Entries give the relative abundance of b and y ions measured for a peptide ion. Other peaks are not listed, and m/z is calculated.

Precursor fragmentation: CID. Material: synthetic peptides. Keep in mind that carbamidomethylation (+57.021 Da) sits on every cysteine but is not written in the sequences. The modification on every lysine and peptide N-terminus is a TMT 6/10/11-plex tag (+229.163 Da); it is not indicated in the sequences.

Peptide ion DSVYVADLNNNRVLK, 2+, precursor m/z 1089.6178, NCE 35
345.197 = 8 [b1]
376.276 = 24 [y1]
432.229 = 8 [b2]
489.360 = 5 [y2]
531.298 = 19 [b3]
543.833 = 3 [y7++]
588.428 = 5 [y3]
600.375 = 24 [y8++]
693.407 = 3 [y10++]
694.361 = 32 [b4]
742.941 = 5 [y11++]
744.529 = 16 [y4]
793.429 = 22 [b5]
795.907 = 14 [b12++]
824.473 = 8 [y12++]
845.442 = 5 [b13++]
858.572 = 8 [y5]
864.466 = 16 [b6]
874.007 = 5 [y13++]
901.984 = 8 [b14++]
917.523 = 62 [y14++]
972.615 = 11 [y6]
979.493 = 100 [b7]
1199.742 = 100 [y8]
1314.769 = 16 [y9]
1320.663 = 3 [b10]
1385.806 = 24 [y10]
1484.875 = 14 [y11]
1647.938 = 11 [y12]
1802.960 = 8 [b14]
1834.038 = 5 [y14]

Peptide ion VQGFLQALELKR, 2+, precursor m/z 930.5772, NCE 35
329.239 = 43 [b1]
457.297 = 45 [b2]
514.319 = 29 [b3]
532.377 = 20 [y2]
543.845 = 2 [y7++]
600.387 = 6 [y8++]
645.461 = 82 [y3]
661.387 = 59 [b4]
702.432 = 20 [y10++]
774.503 = 100 [y4]
843.521 = 39 [b11++]
887.588 = 49 [y5]
902.530 = 96 [b6]
958.625 = 51 [y6]
973.567 = 33 [b7]
1086.683 = 69 [y7]
1199.767 = 45 [y8]
1215.693 = 59 [b9]
1328.778 = 16 [b10]
1346.836 = 20 [y9]
1403.857 = 59 [y10]
1531.916 = 61 [y11]
1686.035 = 39 [b11]

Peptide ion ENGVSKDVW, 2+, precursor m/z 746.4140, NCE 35
359.213 = 3 [b1]
473.256 = 3 [b2]
530.277 = 2 [b3]
537.321 = 4 [b6++]
594.835 = 100 [b7++]
629.346 = 4 [b4]
644.369 = 16 [b8++]
716.378 = 3 [b5]
776.450 = 1 [y4]
863.482 = 5 [y5]
962.551 = 1 [y6]
1019.572 = 3 [y7]
1133.615 = 5 [y8]

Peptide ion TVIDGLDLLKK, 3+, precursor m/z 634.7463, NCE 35
331.218 = 6 [b1]
367.270 = 4 [y2++]
376.276 = 9 [y1]
423.812 = 5 [y3++]
430.286 = 7 [b2]
480.355 = 100 [y4++]
537.868 = 6 [y5++]
543.370 = 7 [b3]
594.410 = 2 [y6++]
622.921 = 69 [y7++]
658.397 = 40 [b4]
680.434 = 6 [y8++]
715.419 = 3 [b5]
733.534 = 7 [y2]
736.976 = 13 [y9++]
763.982 = 16 [b10++]
786.510 = 17 [y10++]
828.503 = 3 [b6]
846.618 = 3 [y3]
943.530 = 36 [b7]
959.702 = 2 [y4]
1056.614 = 2 [b8]
1169.698 = 1 [b9]

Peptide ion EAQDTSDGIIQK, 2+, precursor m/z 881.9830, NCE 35
359.213 = 11 [b1]
376.276 = 18 [y1]
430.250 = 8 [b2]
504.334 = 18 [y2]
558.308 = 10 [b3]
617.418 = 21 [y3]
673.335 = 67 [b4]
702.880 = 3 [y11++]
730.502 = 6 [y4]
774.383 = 7 [b5]
787.524 = 100 [y5]
861.415 = 6 [b6]
902.551 = 5 [y6]
976.442 = 94 [b7]
989.583 = 9 [y7]
1033.464 = 8 [b8]
1090.631 = 56 [y8]
1146.548 = 19 [b9]
1205.657 = 12 [y9]
1259.632 = 15 [b10]
1333.716 = 4 [y10]
1387.690 = 11 [b11]
1404.753 = 14 [y11]

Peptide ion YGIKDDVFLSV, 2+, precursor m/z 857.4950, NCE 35
393.234 = 3 [b1]
450.255 = 2 [b2]
518.316 = 35 [b5++]
563.339 = 2 [b3]
576.329 = 92 [y8++]
625.363 = 21 [b7++]
698.897 = 57 [b8++]
755.440 = 100 [b9++]
798.956 = 33 [b10++]
920.597 = 1 [b4]
1035.624 = 4 [b5]
1150.651 = 4 [b6]
1151.651 = 5 [y8]
1249.719 = 3 [b7]
1321.756 = 4 [y10]
1396.788 = 2 [b8]

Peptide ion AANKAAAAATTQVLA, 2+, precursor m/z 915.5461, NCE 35
528.832 = 5 [b7++]
564.351 = 10 [b8++]
599.869 = 12 [b9++]
650.393 = 15 [b10++]
700.917 = 18 [b11++]
765.446 = 100 [y14++]
985.620 = 2 [b6]
1056.657 = 5 [b7]
1127.694 = 5 [b8]
1198.731 = 2 [b9]

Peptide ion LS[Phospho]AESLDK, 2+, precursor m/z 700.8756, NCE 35
343.254 = 16 [b1]
376.276 = 100 [y1]
491.303 = 16 [y2]
510.253 = 11 [b2]
581.290 = 5 [b3]
604.387 = 15 [y3]
691.419 = 71 [y4]
710.332 = 13 [b4]
797.364 = 3 [b5]
820.461 = 29 [y5]
891.498 = 78 [y6]
910.448 = 3 [b6]
1025.475 = 50 [b7]
1058.497 = 6 [y7]

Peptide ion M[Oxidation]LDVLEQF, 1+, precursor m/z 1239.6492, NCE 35
377.206 = 3 [b1]
490.290 = 5 [b2]
605.317 = 42 [b3]
704.385 = 41 [b4]
817.469 = 53 [b5]
863.451 = 2 [y7]
946.512 = 88 [b6]
1074.570 = 100 [b7]

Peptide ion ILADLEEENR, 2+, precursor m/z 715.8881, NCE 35
289.162 = 20 [y2]
343.254 = 22 [b1]
418.204 = 13 [y3]
456.338 = 15 [b2]
527.375 = 13 [b3]
544.765 = 2 [y9++]
547.247 = 27 [y4]
642.402 = 100 [b4]
676.290 = 6 [y5]
755.486 = 14 [b5]
789.374 = 89 [y6]
884.529 = 37 [b6]
904.401 = 11 [y7]
975.438 = 21 [y8]
1013.572 = 21 [b7]
1088.522 = 43 [y9]
1142.614 = 30 [b8]
1256.657 = 9 [b9]

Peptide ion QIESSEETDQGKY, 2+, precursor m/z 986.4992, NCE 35
358.229 = 20 [b1]
471.313 = 22 [b2]
539.339 = 11 [y2]
596.361 = 19 [y3]
599.793 = 3 [y8++]
600.355 = 44 [b3]
686.825 = 2 [y10++]
687.387 = 16 [b4]
724.419 = 100 [y4]
774.419 = 8 [b5]
807.888 = 2 [y12++]
839.446 = 19 [y5]
895.962 = 11 [b12++]
903.462 = 22 [b6]
940.494 = 23 [y6]
1032.505 = 20 [b7]
1069.536 = 14 [y7]
1133.552 = 8 [b8]
1198.579 = 8 [y8]
1248.579 = 77 [b9]
1285.611 = 8 [y9]
1372.643 = 17 [y10]
1376.638 = 8 [b10]
1433.659 = 5 [b11]
1501.686 = 6 [y11]
1614.770 = 3 [y12]

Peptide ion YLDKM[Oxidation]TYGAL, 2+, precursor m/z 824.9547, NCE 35
393.234 = 11 [b1]
423.224 = 1 [y4]
506.318 = 9 [b2]
524.271 = 2 [y5]
563.323 = 5 [b5++]
572.299 = 1 [y8++]
613.846 = 16 [b6++]
621.345 = 96 [b3]
695.378 = 31 [b7++]
723.889 = 40 [b8++]
759.407 = 100 [b9++]
978.602 = 4 [b4]
1028.565 = 47 [y7]
1125.638 = 3 [b5]
1143.592 = 6 [y8]
1226.686 = 1 [b6]
1256.676 = 7 [y9]

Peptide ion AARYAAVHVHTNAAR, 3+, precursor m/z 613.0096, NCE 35
175.119 = 11 [y1]
246.156 = 4 [y2]
264.676 = 9 [b3++]
266.646 = 2 [y5++]
301.207 = 3 [b1]
317.193 = 2 [y3]
335.175 = 9 [y6++]
346.208 = 4 [b4++]
384.709 = 3 [y7++]
417.245 = 12 [b6++]
431.236 = 14 [y4]
453.239 = 26 [y8++]
466.779 = 20 [b7++]
502.773 = 9 [y9++]
528.346 = 19 [b3]
532.284 = 45 [y5]
535.309 = 98 [b8++]
538.291 = 7 [y10++]
573.810 = 19 [y11++]
584.843 = 100 [b9++]
653.372 = 15 [b10++]
655.342 = 7 [y12++]
669.343 = 91 [y6]
691.409 = 1 [b4]
703.896 = 11 [b11++]
733.392 = 5 [y13++]
760.918 = 9 [b12++]
762.446 = 5 [b5]
768.411 = 47 [y7]
796.436 = 14 [b13++]
831.955 = 77 [b14++]
833.483 = 27 [b6]
905.470 = 15 [y8]
932.552 = 18 [b7]
1004.538 = 4 [y9]
1069.610 = 18 [b8]
1146.613 = 2 [y11]
1168.679 = 7 [b9]
1309.676 = 2 [y12]

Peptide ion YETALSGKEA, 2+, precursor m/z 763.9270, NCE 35
393.234 = 22 [b1]
417.250 = 3 [y6++]
522.276 = 48 [b2]
576.355 = 8 [y3]
623.324 = 22 [b3]
633.377 = 36 [y4]
654.882 = 63 [b8++]
694.361 = 39 [b4]
719.403 = 100 [b9++]
720.409 = 80 [y5]
807.445 = 35 [b5]
833.493 = 36 [y6]
894.477 = 17 [b6]
904.530 = 28 [y7]
951.498 = 4 [b7]
1005.578 = 51 [y8]
1134.620 = 33 [y9]